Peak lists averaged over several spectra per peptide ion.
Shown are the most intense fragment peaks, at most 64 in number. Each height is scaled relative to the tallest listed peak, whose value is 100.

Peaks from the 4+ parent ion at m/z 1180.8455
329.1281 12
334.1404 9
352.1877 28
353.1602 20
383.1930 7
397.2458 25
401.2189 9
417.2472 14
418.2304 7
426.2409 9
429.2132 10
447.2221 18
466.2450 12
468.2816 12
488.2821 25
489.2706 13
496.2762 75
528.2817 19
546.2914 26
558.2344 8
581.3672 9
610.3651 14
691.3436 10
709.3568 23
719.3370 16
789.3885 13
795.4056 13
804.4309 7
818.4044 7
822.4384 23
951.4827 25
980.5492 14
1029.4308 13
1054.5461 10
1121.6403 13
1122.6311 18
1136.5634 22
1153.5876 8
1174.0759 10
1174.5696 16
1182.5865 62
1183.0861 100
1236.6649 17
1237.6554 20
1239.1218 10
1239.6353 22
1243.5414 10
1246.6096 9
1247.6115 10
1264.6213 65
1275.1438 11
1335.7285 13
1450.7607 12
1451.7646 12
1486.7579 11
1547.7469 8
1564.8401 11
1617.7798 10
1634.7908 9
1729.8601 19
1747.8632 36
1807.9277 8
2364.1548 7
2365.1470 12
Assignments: y4 (418.2304), y5 (489.2706), y9 (980.5492), y11 (1122.6311), y12 (1237.6554), y14 (1451.7646), y15 (1564.8401), y17 (1807.9277), y20++ (1054.5461), y22 (2365.1470), y22++ (1183.0861), y23++ (1239.6353), y24++ (1275.1438), b3 (334.1404), b4 (447.2221), b5 (546.2914), b6 (709.3568), b7 (822.4384), b8 (951.4827), b10 (1136.5634), b11 (1264.6213), b13 (1547.7469), b14 (1634.7908), b15 (1747.8632), y22-H2O++ (1174.0759), y22-NH3++ (1174.5696), b4-H2O (429.2132), b5-H2O (528.2817), b6-H2O (691.3436), b7-H2O (804.4309), b11-H2O (1246.6096), b11-NH3 (1247.6115), b14-NH3 (1617.7798), b15-H2O (1729.8601), PC(+57.02)A internal (329.1281), SLPV internal (397.2458), FGLV internal (417.2472), PVDIA internal (496.2762), PC(+57.02)ATQ internal (558.2344)
Sequences that fit:
- EFGLVYLEGQQPWSLPVDIALPC(+57.02)ATQNELDVDAAHQLIAN(+0.98)GVK - 98%
PTMs: carbamidomethylation on C23 and deamidation on N40; Chemical formula: C212H327N53O67S; Calculated mass: 4719.3531 Da; Explained intensity: 68%; Backbone bonds with an ion: 23 of 42; Protein: NADP-specific glutamate dehydrogenase (gdhA, P00370); Protein positions: 299-341; Taxon: Escherichia coli; Stretches of unproven order: E1-G3, G9-Q10, P12-W13, P16-I19, P22-C23, A24-Q26, N27-E28, D30-V31, H35-I38, N40-K43

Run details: Species: Escherichia coli. Ions fragmented via HCD.